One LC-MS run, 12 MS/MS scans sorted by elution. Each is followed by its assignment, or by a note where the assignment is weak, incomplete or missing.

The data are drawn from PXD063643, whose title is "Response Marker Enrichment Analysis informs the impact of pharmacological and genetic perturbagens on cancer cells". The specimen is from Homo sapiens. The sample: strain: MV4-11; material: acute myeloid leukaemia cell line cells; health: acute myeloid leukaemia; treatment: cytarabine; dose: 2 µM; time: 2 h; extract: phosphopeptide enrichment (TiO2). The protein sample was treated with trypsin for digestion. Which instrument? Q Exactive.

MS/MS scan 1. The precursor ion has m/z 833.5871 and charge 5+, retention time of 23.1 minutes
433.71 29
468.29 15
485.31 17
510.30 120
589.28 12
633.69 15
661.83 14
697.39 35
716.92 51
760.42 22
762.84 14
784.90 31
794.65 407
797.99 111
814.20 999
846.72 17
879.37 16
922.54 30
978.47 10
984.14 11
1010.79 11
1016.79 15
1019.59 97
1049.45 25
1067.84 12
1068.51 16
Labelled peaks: nothing assigned
Top hit: unidentified

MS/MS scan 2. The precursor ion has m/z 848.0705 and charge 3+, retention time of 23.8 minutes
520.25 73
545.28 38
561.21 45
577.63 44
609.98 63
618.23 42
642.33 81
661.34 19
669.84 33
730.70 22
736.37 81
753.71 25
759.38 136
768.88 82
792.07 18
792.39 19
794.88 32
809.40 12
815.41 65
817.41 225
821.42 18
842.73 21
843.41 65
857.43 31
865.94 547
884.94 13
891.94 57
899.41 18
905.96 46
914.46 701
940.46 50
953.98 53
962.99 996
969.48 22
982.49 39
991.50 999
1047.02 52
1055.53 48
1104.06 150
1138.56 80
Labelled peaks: nothing assigned
Top hit: unassigned

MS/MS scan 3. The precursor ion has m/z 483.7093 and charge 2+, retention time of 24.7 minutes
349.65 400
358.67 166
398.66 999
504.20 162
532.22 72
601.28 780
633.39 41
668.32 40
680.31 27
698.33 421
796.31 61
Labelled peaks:
| m/z | ion |
|---|---|
| 796.31 | y6 |
| 398.66 | y6(2+) |
| 532.22 | b5 |
| 601.28 | y5-H3PO4 |
| 698.33 | y6-H3PO4 |
Top hit: GLPPS(ph)MER
Confidence: 80%

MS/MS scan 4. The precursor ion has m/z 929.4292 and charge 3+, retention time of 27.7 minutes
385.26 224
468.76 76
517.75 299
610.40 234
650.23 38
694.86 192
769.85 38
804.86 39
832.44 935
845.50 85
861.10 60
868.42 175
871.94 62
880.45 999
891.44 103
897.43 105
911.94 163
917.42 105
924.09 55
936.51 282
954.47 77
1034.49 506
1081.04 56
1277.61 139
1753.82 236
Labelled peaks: nothing assigned
Top hit: no confident match

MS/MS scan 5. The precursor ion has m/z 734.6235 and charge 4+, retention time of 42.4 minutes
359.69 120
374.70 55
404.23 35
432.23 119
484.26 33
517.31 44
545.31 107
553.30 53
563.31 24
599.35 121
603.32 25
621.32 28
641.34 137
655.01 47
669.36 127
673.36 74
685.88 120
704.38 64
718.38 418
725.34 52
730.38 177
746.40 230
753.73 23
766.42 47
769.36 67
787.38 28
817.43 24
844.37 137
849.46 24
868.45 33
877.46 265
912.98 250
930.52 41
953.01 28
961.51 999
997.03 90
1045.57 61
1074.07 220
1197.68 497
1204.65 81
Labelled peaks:
| m/z | ion |
|---|---|
| 484.26 | y4 |
| 621.32 | y5 +H |
| 718.38 | y6 +P |
| 359.69 | y6(2+) |
| 817.43 | y7 +V |
| 930.52 | y8 +L |
| 1197.68 | y11 +PGL |
| 599.35 | y11(2+) |
| 877.46 | y16(2+) |
| 912.98 | y17(2+) +A |
| 961.51 | y18(2+) +P |
| 641.34 | y18(3+) |
| 997.03 | y19(2+) +A |
| 1045.57 | y20(2+) +P |
| 1074.07 | y21(2+) +G |
| 603.32 | y5-H2O |
| 766.42 | y14-H2O(2+) |
| 563.31 | b6-H3PO4 |
Top hit: SS(ph)PPVLQGPAPAGFSQHPGLLVPHTHAR
Confidence: 75%
Next best: S(ph)SPPVLQGPAPAGFSQHPGLLVPHTHAR, probability 15%
The peaks do not settle the modification site.
From protein: Protein transport protein Sec16A (SEC16A, O15027)

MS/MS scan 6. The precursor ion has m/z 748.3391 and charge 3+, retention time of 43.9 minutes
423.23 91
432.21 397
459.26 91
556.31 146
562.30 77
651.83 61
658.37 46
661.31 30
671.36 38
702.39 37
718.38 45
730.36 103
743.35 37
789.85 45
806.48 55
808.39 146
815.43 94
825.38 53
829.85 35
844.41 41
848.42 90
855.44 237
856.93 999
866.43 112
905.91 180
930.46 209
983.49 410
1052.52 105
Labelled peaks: nothing assigned
Top hit: no confident match

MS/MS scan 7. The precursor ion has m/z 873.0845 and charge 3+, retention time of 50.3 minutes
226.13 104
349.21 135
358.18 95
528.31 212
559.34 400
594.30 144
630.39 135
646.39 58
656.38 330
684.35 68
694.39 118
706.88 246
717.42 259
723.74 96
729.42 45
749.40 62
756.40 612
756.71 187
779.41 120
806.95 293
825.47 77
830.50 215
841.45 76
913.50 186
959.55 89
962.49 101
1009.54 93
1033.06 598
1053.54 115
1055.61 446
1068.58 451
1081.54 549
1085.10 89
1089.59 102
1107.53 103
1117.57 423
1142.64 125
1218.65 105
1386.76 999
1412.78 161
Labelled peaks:
| m/z | ion |
|---|---|
| 349.21 | y3 +TTK |
| 559.34 | y5 +PI |
| 630.39 | y6 +A |
| 717.42 | y7 +S |
| 830.50 | y8 +L |
| 1055.61 | y10 +PQ |
| 528.31 | y10(2+) |
| 1142.64 | y11 +S |
| 1386.76 | y13 +PF |
| 1081.54 | y21-H3PO4(2+) |
Top hit: TGQAGSLS(ph)GS(ph)PKPFSPQLSAPITTK
Confidence: 35%
Next best: TGQAGS(ph)LSGS(ph)PKPFSPQLSAPITTK, probability 35%; TGQAGS(ph)LS(ph)GSPKPFSPQLSAPITTK, probability 15%
The peaks do not settle the modification site.
From protein: MYND-type zinc finger-containing chromatin reader ZMYND8 (ZMYND8, Q9ULU4)

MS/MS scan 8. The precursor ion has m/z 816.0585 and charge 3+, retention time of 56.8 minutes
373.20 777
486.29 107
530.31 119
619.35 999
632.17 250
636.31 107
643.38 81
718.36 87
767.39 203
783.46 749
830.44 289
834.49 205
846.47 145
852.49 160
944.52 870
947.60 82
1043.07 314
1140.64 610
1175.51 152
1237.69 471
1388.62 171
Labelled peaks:
| m/z | ion |
|---|---|
| 530.31 | y4 |
| 643.38 | y5 +L |
| 944.52 | y8 +ETA |
| 1140.64 | y10 +PV |
| 1237.69 | y11 +P |
| 619.35 | y11(2+) |
| 767.39 | b8-H3PO4 |
Top hit: LSES(ph)PASLPSC(cam)PPVETALINQR
Confidence: 55%
Next best: LSESPAS(ph)LPSC(cam)PPVETALINQR, probability 15%; LS(ph)ESPASLPSC(cam)PPVETALINQR, probability 15%
The peaks do not settle the modification site.
From protein: Autophagy-related protein 2 homolog A (ATG2A, Q2TAZ0)

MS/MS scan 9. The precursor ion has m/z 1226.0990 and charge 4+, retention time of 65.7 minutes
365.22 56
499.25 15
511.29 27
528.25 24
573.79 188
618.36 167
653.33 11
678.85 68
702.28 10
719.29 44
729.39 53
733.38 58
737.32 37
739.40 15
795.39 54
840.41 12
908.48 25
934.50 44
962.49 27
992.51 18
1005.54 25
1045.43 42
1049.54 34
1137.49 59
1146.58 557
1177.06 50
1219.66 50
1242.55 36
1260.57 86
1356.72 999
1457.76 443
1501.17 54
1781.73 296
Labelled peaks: nothing assigned
Top hit: no reliable match

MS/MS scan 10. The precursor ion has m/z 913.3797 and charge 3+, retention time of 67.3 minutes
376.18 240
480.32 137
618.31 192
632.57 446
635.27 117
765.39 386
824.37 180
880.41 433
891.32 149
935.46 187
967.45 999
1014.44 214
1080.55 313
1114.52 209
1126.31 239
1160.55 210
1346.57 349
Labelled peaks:
| m/z | ion |
|---|---|
| 618.31 | y5 |
| 765.39 | y6 +F |
| 880.41 | y7 +D |
| 967.45 | y8 +S |
| 1080.55 | y9 +L |
| 1014.44 | b10-H2O |
Top hit: GPVPGDLS(ph)QTSEDQS(ph)LSDFEISNR
Confidence: 25%
Next best: GPVPGDLSQTS(ph)EDQS(ph)LSDFEISNR, probability 15%; GPVPGDLSQT(ph)SEDQS(ph)LSDFEISNR, probability 10%
The peaks do not settle the modification site.

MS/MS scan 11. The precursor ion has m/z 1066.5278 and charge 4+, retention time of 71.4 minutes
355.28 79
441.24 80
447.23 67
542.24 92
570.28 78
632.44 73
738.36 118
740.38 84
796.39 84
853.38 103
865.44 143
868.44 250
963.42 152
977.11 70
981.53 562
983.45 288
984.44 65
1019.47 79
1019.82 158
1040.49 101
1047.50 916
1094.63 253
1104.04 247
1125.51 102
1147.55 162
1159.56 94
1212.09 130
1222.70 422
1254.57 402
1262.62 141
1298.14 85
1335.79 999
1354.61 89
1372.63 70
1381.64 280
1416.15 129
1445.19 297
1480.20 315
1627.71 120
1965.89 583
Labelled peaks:
| m/z | ion |
|---|---|
| 447.23 | y3 +HYK |
| 738.36 | y5 +YQ |
| 1125.51 | y8 +C(cam)LN |
| 1254.57 | y9 +E |
| 1965.89 | y16 |
| 983.45 | y16(2+) |
| 1104.04 | y18(2+) +QL |
| 1147.55 | y19(2+) +S |
| 1416.15 | y24(2+) |
| 1094.63 | b10 |
| 1222.70 | b11 +Q |
| 1335.79 | b12 +L |
Top hit: KIIPTLEEGLQLPS(ph)PTATSQLPLESDAVEC(cam)LNYQHYK
Confidence: 60%
Next best: KIIPTLEEGLQLPSPT(ph)ATSQLPLESDAVEC(cam)LNYQHYK, probability 15%; KIIPTLEEGLQLPSPTAT(ph)SQLPLESDAVEC(cam)LNYQHYK, probability 5%
The peaks do not settle the modification site.
From protein: Heterogeneous nuclear ribonucleoprotein K (HNRNPK, P61978)

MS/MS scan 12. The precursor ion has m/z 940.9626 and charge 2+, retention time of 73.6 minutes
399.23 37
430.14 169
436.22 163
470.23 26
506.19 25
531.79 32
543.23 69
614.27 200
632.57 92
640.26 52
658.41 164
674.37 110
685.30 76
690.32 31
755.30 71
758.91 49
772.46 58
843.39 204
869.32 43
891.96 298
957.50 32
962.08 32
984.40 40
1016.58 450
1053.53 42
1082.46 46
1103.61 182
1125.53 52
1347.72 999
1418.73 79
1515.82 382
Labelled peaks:
| m/z | ion |
|---|---|
| 658.41 | y6 |
| 772.46 | y7 +N |
| 1016.58 | y9 +PF |
| 1103.61 | y10 +S |
| 1347.72 | y12 +PF |
| 674.37 | y12(2+) |
| 1515.82 | y14 +PA |
| 436.22 | b5-H3PO4 |
| 1125.53 | b11-H3PO4 |
Top hit: S(ph)PTPAPFSPFNPTSLIK
Confidence: 80%
Next best: SPT(ph)PAPFSPFNPTSLIK, probability 10%
The peaks do not settle the modification site.
From protein: ETS-related transcription factor Elf-4 (ELF4, Q99607)